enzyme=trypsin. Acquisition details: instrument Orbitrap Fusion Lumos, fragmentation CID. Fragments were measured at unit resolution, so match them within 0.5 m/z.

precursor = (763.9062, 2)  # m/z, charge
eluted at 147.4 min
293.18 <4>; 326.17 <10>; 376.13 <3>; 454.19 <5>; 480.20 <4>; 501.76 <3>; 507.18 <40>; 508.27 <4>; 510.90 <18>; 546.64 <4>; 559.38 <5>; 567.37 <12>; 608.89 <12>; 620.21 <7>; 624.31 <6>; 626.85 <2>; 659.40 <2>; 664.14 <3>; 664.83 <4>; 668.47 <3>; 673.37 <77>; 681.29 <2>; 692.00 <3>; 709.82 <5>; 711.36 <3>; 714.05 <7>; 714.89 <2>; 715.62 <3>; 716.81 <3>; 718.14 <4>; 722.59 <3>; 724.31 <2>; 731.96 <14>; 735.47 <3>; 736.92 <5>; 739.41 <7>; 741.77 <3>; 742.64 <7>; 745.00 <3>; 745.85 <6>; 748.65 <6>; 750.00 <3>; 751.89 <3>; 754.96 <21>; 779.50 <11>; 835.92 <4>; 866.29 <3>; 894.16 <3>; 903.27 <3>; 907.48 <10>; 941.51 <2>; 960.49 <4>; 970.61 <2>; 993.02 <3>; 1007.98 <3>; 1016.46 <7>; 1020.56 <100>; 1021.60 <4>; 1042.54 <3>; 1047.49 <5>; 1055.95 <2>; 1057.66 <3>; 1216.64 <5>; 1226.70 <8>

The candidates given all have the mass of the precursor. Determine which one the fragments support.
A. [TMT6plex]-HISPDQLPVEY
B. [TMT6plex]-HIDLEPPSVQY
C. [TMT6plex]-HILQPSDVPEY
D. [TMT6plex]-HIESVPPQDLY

A. The number of matched b and y ions is 17 for A, 5 for B, 8 for C and 6 for D.

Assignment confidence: 0.99
Labelled peaks:
* 293.18 = y2-H2O
* 480.20 = b2
* 507.18 = y4
* 508.27 = y4 isotope
* 510.90 = b7^2+
* 567.37 = b3
* 608.89 = b9^2+
* 620.21 = y5
* 673.37 = b10^2+
* 754.96 = precursor-H2O^2+
* 779.50 = b5
* 907.48 = b6
* 960.49 = y8
* 1020.56 = b7
* 1021.60 = b7 isotope
* 1047.49 = y9
* 1216.64 = b9